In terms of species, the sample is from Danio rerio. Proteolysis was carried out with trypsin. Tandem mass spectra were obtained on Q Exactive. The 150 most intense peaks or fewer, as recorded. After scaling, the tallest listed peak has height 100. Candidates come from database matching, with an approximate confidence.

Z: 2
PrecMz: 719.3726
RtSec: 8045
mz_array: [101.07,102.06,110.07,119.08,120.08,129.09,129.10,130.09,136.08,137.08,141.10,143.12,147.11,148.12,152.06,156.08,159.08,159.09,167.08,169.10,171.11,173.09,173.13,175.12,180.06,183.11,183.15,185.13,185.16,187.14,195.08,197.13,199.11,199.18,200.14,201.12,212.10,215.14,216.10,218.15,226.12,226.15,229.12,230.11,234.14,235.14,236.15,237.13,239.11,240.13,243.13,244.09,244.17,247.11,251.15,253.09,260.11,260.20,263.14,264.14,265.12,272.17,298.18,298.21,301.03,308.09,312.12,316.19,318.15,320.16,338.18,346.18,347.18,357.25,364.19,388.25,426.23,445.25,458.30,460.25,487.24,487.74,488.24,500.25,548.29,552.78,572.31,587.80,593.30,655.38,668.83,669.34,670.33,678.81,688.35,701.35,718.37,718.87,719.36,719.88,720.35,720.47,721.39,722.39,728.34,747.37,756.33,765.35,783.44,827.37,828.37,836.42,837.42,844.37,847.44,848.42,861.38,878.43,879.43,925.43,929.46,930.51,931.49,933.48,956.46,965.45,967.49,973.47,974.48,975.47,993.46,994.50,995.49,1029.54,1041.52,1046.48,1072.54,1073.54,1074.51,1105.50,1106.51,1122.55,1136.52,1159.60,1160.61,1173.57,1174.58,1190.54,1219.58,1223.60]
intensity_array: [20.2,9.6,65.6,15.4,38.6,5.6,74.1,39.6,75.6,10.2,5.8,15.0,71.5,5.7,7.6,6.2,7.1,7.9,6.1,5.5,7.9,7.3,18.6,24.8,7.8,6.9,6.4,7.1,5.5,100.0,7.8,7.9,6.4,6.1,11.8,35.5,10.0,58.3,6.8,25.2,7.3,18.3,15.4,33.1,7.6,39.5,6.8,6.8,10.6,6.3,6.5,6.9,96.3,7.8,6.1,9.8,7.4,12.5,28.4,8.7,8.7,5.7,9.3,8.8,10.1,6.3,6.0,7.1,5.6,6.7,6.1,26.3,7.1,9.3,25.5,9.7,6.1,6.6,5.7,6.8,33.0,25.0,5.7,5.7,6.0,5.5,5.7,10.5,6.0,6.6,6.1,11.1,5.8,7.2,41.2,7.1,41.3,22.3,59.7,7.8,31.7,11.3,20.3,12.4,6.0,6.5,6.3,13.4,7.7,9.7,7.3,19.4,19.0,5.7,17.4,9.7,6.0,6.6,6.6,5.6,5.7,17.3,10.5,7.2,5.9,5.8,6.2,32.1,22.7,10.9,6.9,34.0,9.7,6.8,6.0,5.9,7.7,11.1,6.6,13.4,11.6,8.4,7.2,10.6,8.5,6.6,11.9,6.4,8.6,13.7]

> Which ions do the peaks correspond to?
101.07 Q immonium, 120.08 F immonium, 129.10 y1-H2O, 130.09 y1-NH3, 147.11 y1, 148.12 y1 iso1, 187.14 a2, 197.13 b2-H2O, 215.14 b2, 226.15 y2-H2O, 244.17 y2, 298.18 b3-H2O, 316.19 b3, 357.25 y3, 426.23 b4-H2O, 458.30 y4, 552.78 y9-H2O 2+, 783.44 y7-CH4SO, 847.44 y7, 994.50 y8, 995.49 y8 iso1, 1122.55 y9, 1223.60 y10

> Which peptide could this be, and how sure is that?
TLTQFNM[+15.9949]QTLPK - very high, 99%